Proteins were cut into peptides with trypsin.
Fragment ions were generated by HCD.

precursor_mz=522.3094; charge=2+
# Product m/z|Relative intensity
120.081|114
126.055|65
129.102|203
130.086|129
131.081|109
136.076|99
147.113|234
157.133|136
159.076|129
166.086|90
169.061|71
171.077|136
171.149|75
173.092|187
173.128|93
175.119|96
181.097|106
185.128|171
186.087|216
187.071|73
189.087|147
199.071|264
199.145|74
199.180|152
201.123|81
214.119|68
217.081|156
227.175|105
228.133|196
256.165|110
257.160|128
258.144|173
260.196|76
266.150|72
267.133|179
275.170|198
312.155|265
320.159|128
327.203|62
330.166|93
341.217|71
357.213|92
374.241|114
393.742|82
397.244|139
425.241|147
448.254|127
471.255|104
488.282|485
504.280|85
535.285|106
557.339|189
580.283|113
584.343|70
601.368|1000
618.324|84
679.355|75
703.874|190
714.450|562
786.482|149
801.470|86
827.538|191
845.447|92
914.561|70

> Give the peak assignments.
147.113  y1 +K
275.170  y2 +Q
374.241  y3 +V
488.282  y4 +N
601.368  y5 +L
714.450  y6 +L
827.538  y7 +L
914.561  y8 +S
217.081  b2 +ES
330.166  b3 +L
129.102  y1-H2O
130.086  y1-NH3
257.160  y2-H2O
258.144  y2-NH3
357.213  y3-NH3
471.255  y4-NH3
584.343  y5-NH3
199.071  b2-H2O
312.155  b3-H2O
425.241  b4-H2O
189.087  a2
173.128  internal SL-CO
199.180  internal LL-CO
201.123  internal SL
214.119  internal NV
227.175  internal LL
228.133  internal LN
327.203  internal LNV
341.217  internal LLN

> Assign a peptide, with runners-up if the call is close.
1) ESLLLNVQK, probability 0.99